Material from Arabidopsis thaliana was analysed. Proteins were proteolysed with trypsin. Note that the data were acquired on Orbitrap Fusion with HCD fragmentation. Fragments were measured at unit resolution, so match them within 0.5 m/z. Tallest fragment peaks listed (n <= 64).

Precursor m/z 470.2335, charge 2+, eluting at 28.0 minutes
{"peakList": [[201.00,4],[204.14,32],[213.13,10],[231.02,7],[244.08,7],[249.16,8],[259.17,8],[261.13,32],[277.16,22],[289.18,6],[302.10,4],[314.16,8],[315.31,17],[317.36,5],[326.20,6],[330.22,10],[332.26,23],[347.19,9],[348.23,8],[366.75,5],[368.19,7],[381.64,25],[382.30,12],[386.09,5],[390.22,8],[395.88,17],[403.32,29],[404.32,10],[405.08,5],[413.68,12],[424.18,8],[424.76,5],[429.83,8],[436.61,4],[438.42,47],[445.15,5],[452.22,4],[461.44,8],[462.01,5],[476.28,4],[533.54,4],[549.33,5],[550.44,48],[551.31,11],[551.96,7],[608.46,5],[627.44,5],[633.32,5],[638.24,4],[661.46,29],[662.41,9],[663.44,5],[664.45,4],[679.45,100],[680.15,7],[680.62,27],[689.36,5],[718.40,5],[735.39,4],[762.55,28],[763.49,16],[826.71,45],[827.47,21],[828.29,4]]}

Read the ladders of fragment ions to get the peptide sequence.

From precursor m/z 470.2335 and charge 2+, the neutral mass comes to 938.452 Da.

Series: y; read from: C-terminus; start: water plus a proton (19.018):
y2 204.14: +185.12 = a gap (could be A + N, or G + K/Q, in either order)
y3 332.26: +128.12 = K/Q
y4 403.32: +71.06 = A
y5 550.44: +147.12 = F
y6 679.45: +129.01 = E
y7 826.71: +147.26 = perhaps F, or M(+15.99)
Gap between the last y ion and the whole peptide (MH+): 112.75 = L/I

Start at 1.007 (a proton) and follow the b series from the N-terminus:
b2 261.13: +260.12 = a gap (could be E + M, or F + L/I, or L/I + M(+15.99), or P + Y, in either order)
b3 390.22: +129.09 = E
b5 608.46: +218.24 = a gap (could be A + F, or A + M(+15.99), or C + D, or M + S, in either order)
From the end of the b ladder to the whole peptide (MH+, less water): 312.99 = a gap that this step does not resolve

These singly charged ions give only part of the sequence: L<gap 147.26>EFA(K/Q)<gap 185.12>. Any L could be I.

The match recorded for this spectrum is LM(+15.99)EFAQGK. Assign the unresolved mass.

- M(+15.99): calculated 147.035, observed 147.26
- GK: calculated 185.116, observed 185.12
The peptide's calculated mass is 938.453 Da.

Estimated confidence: 99%
Peak assignments: {"204.14": "y2", "332.26": "y3", "403.32": "y4", "550.44": "y5", "679.45": "y6", "826.71": "y7", "413.68": "y7^2", "261.13": "b2", "390.22": "b3", "608.46": "b5", "315.31": "y3-17", "661.46": "y6-18", "718.40": "b6-18", "461.44": "prec-18^2", "404.32": "y4 M+1", "551.31": "y5 M+1", "662.41": "y6-18 M+1"}